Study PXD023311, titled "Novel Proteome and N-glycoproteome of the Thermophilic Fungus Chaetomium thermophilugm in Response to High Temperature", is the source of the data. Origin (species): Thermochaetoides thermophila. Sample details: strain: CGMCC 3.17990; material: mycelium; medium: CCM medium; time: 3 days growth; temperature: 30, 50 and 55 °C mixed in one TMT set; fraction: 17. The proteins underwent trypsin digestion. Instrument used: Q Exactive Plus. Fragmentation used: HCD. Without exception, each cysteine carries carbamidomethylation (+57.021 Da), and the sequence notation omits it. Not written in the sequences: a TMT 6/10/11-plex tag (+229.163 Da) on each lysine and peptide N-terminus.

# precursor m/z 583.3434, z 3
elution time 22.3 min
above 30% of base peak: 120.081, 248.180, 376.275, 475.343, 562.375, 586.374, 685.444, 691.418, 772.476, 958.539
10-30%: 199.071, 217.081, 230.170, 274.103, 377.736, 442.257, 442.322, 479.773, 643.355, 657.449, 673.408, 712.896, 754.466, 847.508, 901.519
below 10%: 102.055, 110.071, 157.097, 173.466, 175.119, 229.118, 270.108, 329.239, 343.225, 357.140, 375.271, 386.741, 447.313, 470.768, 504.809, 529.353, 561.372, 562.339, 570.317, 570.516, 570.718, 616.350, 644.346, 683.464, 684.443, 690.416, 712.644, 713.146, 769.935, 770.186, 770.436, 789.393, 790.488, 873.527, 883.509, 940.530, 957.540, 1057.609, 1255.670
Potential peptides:
1. VISGVSEGVESVK (99%)
Mods: only the fixed ones | Elemental formula: C71[13C]8H136N16[15N]2O25 | Calculated mass: 1747.0133 Da | Share of listed intensity explained: 76% | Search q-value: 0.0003 | Protein match: Pirin-like protein (CTHT_0004730, G0RXY5) | Taxon: Chaetomium thermophilum | Precursor neutral mass: 1747.008 Da
Annotation: 376.275 [y1], 475.343 [y2], 562.375 [y3], 691.418 [y4], 790.488 [y5], 847.508 [y6], 329.239 [b1], 442.322 [b2], 529.353 [b3], 586.374 [b4], 685.444 [b5], 772.476 [b6], 901.519 [b7], 958.539 [b8], 1057.609 [b9], 673.408 [y4-H2O], 386.741 [y5-H2O++], 479.773 [y7-H2O++], 754.466 [b6-H2O], 883.509 [b7-H2O], 940.530 [b8-H2O], 1255.670 [b11-H2O], 657.449 [a5], 873.527 [a7], 157.097 [GV internal], 199.071 [SE-H2O internal], 217.081 [SE internal], 229.118 [VE internal], 274.103 [SEG internal], 102.055 [immonium E], 230.170 [tag ion]